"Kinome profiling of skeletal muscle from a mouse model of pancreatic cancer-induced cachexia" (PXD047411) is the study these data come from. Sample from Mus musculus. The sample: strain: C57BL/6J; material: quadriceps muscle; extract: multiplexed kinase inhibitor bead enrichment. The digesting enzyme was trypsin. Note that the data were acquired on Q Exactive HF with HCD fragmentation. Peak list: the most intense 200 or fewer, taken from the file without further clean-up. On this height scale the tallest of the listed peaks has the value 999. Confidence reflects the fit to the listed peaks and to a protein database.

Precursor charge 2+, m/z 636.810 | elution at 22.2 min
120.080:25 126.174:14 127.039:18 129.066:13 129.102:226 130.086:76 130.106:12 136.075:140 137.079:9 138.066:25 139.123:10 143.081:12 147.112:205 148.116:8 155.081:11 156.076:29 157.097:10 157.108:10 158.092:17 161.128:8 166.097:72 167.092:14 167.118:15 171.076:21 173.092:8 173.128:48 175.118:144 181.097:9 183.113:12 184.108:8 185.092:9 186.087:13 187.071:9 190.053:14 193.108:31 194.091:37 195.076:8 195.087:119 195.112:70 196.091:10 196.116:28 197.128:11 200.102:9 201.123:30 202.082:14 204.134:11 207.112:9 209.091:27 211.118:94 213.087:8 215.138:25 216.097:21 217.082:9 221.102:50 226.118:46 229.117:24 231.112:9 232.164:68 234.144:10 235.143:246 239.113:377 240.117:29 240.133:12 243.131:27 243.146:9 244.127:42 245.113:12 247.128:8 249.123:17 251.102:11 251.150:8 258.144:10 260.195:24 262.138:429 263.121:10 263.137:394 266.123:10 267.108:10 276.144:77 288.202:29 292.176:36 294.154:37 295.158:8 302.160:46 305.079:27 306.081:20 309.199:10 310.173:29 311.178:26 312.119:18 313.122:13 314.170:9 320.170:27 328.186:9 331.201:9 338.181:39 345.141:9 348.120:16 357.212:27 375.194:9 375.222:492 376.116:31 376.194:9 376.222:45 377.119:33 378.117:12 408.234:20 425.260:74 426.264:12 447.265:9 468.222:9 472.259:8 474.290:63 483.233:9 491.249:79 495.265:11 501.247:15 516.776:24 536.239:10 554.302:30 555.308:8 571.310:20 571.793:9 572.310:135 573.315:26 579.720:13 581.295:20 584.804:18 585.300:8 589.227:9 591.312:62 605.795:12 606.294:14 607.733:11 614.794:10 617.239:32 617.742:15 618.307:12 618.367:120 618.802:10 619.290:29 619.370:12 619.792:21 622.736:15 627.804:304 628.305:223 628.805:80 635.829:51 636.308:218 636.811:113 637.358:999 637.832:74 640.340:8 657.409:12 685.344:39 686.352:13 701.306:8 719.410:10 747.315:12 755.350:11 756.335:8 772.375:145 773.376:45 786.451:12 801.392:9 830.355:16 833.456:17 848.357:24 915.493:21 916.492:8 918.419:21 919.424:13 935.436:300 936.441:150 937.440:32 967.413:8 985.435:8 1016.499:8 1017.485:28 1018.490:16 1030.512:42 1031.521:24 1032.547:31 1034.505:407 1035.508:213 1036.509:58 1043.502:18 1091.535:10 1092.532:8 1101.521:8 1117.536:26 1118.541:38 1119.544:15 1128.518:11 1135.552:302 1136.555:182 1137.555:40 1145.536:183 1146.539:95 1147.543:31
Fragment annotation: 136.075 -> imm(Y) | 137.079 -> imm(Y) isotope | 157.108 -> y1-H2O | 158.092 -> y1-NH3 | 175.118 -> y1 | 211.118 -> a2 | 221.102 -> b2-H2O | 239.113 -> b2 | 240.117 -> b2 isotope | 288.202 -> y2 | 320.170 -> b3-H2O | 338.181 -> b3 | 348.120 -> internal SME | 408.234 -> y3-NH3 | 425.260 -> y3 | 426.264 -> y3 isotope | 468.222 -> y7 2+ | 483.233 -> b4-H2O | 501.247 -> b4 | 554.302 -> y4 | 555.308 -> y4 isotope | 627.804 -> prec-H2O 2+ | 628.305 -> prec-H2O 2+ isotope | 628.805 -> prec-H2O 2+ 2nd isotope | 636.811 -> prec 2+ | 685.344 -> y5 | 686.352 -> y5 isotope | 701.306 -> b6-H2O | 755.350 -> y6-NH3 | 772.375 -> y6 | 773.376 -> y6 isotope | 830.355 -> b7-H2O | 848.357 -> b7 | 935.436 -> y7 | 936.441 -> y7 isotope | 937.440 -> y7 2nd isotope | 967.413 -> b8-H2O | 1016.499 -> y8-H2O | 1017.485 -> y8-NH3 | 1018.490 -> y8-NH3 isotope | 1034.505 -> y8 | 1035.508 -> y8 isotope | 1036.509 -> y8 2nd isotope | 1117.536 -> y9-H2O | 1135.552 -> y9 | 1136.555 -> y9 isotope | 1137.555 -> y9 2nd isotope
Match: HTVYSMEHIR
Confidence: 0.99
Formula: C55H85N17O16S
Calculated monoisotopic mass: 1271.6081 Da
Cleavages seen: 9 of 9
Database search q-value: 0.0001
From protein: Alpha-actinin-3 (Actn3, O88990)
Residues: 718-727
Stretches of unproven order: none